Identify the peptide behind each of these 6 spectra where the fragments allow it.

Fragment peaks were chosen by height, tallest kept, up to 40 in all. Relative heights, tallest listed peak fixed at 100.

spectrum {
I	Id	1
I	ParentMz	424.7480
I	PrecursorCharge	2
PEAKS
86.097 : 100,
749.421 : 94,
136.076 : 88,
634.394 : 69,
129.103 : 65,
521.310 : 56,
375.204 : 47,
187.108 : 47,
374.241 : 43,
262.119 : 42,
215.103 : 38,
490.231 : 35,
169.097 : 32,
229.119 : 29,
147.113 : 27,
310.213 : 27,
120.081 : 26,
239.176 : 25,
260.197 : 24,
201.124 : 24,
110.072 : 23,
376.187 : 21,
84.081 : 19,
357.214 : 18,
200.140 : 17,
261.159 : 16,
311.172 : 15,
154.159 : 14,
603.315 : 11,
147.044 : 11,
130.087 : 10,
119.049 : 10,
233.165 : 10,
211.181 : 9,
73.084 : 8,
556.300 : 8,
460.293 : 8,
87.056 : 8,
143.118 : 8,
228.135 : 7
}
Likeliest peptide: N[Deamidated]VLIFNK (0.90) or N[Deamidated]VLFINK (0.05)
The peaks leave doubt about the order of one residue pair.
Annotation under the best match: {"imm(K-NH3)": 84.081, "imm(L/I)": 86.097, "imm(N)": 87.056, "imm(F)": 120.081, "y1-H2O": 129.103, "y1-NH3": 130.087, "y1": 147.113, "a2": 187.108, "b2": 215.103, "y2": 261.159, "int. LIF": 374.241, "int. IFN": 375.204, "y4": 521.310, "y5": 634.394}

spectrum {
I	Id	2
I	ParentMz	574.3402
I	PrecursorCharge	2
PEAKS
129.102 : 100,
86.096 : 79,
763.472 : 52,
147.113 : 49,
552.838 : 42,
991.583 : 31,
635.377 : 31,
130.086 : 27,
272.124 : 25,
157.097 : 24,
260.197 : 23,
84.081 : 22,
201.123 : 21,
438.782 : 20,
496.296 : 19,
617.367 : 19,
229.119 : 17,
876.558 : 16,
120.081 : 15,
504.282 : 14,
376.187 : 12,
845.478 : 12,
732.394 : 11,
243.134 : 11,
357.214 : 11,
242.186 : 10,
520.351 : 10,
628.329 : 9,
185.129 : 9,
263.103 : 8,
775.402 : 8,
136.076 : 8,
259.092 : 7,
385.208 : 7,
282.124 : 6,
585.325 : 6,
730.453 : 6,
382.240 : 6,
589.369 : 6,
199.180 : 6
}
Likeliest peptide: [Acetyl]-LDIKDFLLK with an M+1 precursor (0.90)
Annotation: {"imm(K-NH3)": 84.081, "imm(L/I)": 86.096, "imm(F)": 120.081, "y1-H2O": 129.102, "y1-NH3": 130.086, "y1": 147.113, "int. DI-CO": 201.123, "int. DI": 229.119, "y2-H2O": 242.186, "a2": 243.134, "y2": 260.197, "int. DF": 263.103, "int. DIK": 357.214, "int. DFL": 376.187, "y6²⁺": 382.240, "y7²⁺": 438.782, "y8²⁺": 496.296, "int. IKDF": 504.282, "y4": 520.351, "y5-H2O": 617.367, "y5": 635.377, "y6": 763.472, "y7": 876.558, "y8": 991.583}

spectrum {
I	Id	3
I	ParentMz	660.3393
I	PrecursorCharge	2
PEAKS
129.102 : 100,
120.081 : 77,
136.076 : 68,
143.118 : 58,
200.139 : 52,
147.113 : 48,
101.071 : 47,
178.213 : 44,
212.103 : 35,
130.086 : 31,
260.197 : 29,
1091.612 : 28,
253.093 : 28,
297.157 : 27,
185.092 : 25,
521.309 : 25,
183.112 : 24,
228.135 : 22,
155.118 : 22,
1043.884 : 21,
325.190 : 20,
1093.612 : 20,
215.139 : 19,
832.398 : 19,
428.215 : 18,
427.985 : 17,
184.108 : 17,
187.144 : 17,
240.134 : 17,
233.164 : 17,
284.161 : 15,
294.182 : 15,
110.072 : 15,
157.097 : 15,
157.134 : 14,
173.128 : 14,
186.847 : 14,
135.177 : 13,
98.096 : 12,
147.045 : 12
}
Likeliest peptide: no confident match

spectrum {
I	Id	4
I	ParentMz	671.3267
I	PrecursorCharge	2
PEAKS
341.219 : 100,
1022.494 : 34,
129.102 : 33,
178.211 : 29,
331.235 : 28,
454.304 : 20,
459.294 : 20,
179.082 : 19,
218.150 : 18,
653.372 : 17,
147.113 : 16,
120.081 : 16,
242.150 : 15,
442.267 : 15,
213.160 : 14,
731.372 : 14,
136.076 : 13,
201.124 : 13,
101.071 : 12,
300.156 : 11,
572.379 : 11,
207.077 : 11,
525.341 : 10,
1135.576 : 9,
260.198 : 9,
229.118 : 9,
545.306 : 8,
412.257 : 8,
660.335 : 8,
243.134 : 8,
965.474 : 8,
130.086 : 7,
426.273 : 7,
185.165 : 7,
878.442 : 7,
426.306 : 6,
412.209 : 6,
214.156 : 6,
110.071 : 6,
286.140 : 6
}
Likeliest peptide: [Acetyl]-YIGSFADLEAGR with an M+1 precursor (0.90)
Annotation: {"imm(F)": 120.081, "imm(Y)": 136.076, "int. ADL": 300.156, "y5": 545.306, "y6": 660.335, "y7": 731.372, "y8": 878.442, "y9": 965.474, "y10": 1022.494, "y11": 1135.576}

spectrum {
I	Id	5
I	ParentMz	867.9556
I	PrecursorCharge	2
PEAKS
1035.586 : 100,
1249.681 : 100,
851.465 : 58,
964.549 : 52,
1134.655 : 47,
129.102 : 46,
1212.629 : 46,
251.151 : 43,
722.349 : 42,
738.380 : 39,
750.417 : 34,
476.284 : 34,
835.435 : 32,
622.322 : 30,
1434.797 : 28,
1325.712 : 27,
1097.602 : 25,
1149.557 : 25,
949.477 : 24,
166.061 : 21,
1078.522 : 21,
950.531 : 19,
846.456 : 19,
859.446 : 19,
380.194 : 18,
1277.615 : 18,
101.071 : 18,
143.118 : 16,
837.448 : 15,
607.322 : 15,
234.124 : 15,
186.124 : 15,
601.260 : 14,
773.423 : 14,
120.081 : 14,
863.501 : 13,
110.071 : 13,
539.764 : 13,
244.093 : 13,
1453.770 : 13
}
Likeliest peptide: [Acetyl]-EQGKDVALLFDSITR with an M+1 precursor (0.75) or [Acetyl]-EQ[Deamidated]GKDVALLFDSITR (0.25)
The extra dalton could be deamidation or an isotope peak.
Annotation under the best match: {"imm(Q)": 101.071, "imm(F)": 120.081, "int. GK": 186.124, "y4": 476.284, "y6": 738.380, "y14-NH3²⁺": 773.423, "y7": 851.465, "y8": 964.549, "y9": 1035.586, "y10": 1134.655, "y11": 1249.681, "y13": 1434.797}

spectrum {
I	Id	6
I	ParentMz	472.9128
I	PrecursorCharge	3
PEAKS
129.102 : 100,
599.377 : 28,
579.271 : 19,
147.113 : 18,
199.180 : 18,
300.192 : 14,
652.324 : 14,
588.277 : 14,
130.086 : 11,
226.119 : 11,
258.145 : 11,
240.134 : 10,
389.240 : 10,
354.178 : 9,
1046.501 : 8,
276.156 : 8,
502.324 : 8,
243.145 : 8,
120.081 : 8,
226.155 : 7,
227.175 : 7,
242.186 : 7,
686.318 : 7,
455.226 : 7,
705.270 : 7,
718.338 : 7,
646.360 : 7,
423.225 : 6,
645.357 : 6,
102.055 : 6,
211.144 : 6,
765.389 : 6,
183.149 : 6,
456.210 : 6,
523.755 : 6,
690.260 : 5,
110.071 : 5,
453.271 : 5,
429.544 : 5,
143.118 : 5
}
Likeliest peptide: no confident match

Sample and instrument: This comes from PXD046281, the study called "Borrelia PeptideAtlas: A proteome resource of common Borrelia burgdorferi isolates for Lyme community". In terms of species, the sample is from Borreliella burgdorferi. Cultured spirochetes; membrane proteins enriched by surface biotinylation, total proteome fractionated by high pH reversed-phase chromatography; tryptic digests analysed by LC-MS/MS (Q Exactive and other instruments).